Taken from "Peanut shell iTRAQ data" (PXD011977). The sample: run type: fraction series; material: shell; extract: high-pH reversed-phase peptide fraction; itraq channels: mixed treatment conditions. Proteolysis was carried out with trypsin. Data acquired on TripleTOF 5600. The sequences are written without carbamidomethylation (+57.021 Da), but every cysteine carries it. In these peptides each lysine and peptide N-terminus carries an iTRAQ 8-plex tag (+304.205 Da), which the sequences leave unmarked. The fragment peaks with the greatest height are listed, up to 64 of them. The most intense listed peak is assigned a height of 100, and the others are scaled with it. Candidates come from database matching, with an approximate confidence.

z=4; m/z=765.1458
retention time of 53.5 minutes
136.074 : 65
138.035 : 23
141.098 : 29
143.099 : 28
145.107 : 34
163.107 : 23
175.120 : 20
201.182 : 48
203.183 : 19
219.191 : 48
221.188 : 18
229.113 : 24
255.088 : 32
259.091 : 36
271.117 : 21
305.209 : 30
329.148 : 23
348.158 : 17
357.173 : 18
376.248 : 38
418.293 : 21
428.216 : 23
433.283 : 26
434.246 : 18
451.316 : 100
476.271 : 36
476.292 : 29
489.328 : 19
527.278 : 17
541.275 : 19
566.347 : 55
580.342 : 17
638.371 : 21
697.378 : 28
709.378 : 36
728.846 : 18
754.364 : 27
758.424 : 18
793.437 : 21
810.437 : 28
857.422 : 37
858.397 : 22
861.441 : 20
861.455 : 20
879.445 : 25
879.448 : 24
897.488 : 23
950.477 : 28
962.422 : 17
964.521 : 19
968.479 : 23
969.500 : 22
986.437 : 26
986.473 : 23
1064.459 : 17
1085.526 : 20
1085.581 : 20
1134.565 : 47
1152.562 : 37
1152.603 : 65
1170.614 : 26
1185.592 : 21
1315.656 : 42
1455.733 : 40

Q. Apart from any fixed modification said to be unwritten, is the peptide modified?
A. Nope.

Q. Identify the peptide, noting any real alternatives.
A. AGFETSATTYIAGAEVVVECMDK - 90%

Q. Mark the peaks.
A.
451.316 → y1
136.074 → imm(Y)
1152.603 → b9-H2O
566.347 → y2
1315.656 → b10-H2O
376.248 → b1
857.422 → y4
709.378 → b4
697.378 → y3
810.437 → b5
950.477 → b7-H2O
1170.614 → b9
879.448 → b6-H2O
329.148 → int. AGAE
986.473 → y5
1085.526 → y6
580.342 → b3